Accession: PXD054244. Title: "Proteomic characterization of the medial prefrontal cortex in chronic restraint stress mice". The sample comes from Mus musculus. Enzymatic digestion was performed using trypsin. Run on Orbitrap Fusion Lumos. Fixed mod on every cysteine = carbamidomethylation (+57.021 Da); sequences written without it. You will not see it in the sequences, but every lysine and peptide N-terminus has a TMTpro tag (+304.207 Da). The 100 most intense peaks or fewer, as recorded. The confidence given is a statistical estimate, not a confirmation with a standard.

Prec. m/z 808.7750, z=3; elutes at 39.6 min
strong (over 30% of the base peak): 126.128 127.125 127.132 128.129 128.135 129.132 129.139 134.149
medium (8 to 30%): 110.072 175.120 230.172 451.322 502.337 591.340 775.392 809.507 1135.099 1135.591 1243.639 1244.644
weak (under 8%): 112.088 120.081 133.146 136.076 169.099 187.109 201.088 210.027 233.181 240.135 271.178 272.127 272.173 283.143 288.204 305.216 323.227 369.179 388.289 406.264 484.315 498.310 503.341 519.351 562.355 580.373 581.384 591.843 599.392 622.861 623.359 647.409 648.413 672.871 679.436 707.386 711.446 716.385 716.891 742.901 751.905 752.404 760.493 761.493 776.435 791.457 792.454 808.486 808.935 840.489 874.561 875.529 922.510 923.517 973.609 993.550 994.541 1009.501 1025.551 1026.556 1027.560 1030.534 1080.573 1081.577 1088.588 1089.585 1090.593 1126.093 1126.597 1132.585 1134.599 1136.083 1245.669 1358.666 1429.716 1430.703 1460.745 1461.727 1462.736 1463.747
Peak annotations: 175.12 y1, 288.20 y2, 502.34 y4, 922.51 y8, 993.55 y9, 1080.57 y10, 1243.64 y11, 1358.67 y12, 1429.72 y13, 498.31 b3^2+, 591.34 b5^2+, 672.87 b6^2+, 716.39 b7^2+, 751.91 b8^2+, 271.18 y2-NH3, 707.39 b7-H2O^2+, 742.90 b8-H2O^2+, 112.09 immonium R-NH3, 120.08 immonium F, 136.08 immonium Y, 305.22 cleaved tag, 126.13 reporter, 127.13 reporter, 127.13 reporter, 128.13 reporter, 128.14 reporter, 129.13 reporter, 129.14 reporter, 133.15 reporter, 134.15 reporter, 503.34 y4 13C, 591.84 b5^2+ 13C, 716.89 b7^2+ 13C, 752.40 b8^2+ 13C, 923.52 y8 13C, 1081.58 y10 13C, 1244.64 y11 13C
Match: KEEADYSAFGTDTLIR (0.99)
PTMs: only the fixed ones; Calculated mass: 2423.2829 Da; Precursor error: +8.3 ppm; Explained intensity: 78%; Cleavages seen: 9 of 15; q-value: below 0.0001; Species: Mus musculus; Precursor neutral mass: 2423.303 Da